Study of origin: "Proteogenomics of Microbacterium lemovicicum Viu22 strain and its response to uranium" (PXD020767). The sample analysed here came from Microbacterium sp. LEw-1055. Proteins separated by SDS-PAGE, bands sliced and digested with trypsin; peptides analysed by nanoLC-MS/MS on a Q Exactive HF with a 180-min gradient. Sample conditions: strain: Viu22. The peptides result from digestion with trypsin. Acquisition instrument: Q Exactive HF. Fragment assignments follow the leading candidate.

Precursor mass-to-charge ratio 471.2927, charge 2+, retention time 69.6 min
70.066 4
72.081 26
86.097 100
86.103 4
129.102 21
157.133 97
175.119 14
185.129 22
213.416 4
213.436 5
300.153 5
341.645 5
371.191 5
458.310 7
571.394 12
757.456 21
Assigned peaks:
- imm. V, 72.081
- imm. L/I, 86.097
- a2, 157.133
- y1, 175.119
- b2, 185.129
- b4, 371.191
- y4, 458.310
- y5, 571.394
- y7, 757.456
Possible sequences:
  AIADLAVLR (fair)
  ALADLAVLR (speculative)